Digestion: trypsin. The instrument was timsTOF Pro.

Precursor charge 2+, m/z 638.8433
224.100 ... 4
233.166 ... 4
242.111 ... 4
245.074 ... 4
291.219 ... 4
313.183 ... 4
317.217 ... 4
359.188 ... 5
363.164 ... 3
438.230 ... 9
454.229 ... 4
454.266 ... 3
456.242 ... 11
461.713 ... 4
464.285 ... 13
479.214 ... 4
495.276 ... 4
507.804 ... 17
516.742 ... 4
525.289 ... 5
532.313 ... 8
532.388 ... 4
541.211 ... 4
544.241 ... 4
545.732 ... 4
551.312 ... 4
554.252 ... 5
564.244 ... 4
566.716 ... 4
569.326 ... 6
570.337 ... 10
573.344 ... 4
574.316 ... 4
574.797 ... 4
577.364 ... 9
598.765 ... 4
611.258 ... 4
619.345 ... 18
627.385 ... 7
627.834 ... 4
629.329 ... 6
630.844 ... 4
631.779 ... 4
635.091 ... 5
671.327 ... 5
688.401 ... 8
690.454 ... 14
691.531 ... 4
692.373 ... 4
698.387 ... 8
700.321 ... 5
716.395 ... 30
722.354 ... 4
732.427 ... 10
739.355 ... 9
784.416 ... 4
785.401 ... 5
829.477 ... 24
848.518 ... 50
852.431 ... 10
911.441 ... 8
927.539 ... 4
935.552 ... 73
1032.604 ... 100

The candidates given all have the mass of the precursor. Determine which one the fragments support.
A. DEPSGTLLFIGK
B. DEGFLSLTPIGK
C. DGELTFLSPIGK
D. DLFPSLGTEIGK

DEPSGTLLFIGK, candidate A.

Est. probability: 99%
Fragment ions: 1032.604 = y10, 935.552 = y9, 848.518 = y8, 507.804 = y10-18(2+), 690.454 = y6, 464.285 = y4, 456.242 = int. PSGTL, 577.364 = y5, 569.326 = int. PSGTLL, 359.188 = int. SGTL, 700.321 = b7, 317.217 = y3, 245.074 = b2, 242.111 = int. PSG, 224.100 = int. PSG-18